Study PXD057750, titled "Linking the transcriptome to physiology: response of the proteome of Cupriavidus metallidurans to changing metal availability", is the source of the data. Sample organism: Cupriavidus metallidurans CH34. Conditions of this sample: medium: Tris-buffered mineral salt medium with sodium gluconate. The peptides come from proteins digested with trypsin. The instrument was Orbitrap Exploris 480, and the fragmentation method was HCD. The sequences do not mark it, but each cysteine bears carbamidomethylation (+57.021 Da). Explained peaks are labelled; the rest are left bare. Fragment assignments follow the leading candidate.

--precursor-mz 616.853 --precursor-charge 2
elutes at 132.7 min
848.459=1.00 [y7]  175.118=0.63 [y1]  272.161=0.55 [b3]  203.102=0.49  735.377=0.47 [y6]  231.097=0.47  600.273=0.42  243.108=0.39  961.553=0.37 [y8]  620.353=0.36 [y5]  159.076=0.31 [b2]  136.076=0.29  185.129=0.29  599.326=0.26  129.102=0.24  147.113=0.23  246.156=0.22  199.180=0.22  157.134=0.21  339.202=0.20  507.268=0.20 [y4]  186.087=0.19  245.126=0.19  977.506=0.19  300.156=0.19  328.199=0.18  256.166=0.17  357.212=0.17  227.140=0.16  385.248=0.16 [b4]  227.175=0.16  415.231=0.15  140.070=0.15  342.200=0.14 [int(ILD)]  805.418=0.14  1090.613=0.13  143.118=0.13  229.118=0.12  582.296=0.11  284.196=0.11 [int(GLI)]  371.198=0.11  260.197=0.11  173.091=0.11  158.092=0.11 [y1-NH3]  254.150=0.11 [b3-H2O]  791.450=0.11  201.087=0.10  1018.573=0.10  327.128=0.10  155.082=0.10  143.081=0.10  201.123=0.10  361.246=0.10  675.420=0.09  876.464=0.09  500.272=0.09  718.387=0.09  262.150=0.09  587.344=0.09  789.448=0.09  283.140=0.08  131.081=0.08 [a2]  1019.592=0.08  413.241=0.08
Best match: TGLILDIFGQR
Confidence: confident, 99%
Mods: none | Monoisotopic mass: 1231.6925 Da | Backbone bonds with an ion: 7 of 10 | Protein: GTPase HflX (hflX, Q1LLJ7) | Organism: Cupriavidus metallidurans | Residues the ladder does not order: T1-G2, F8-Q10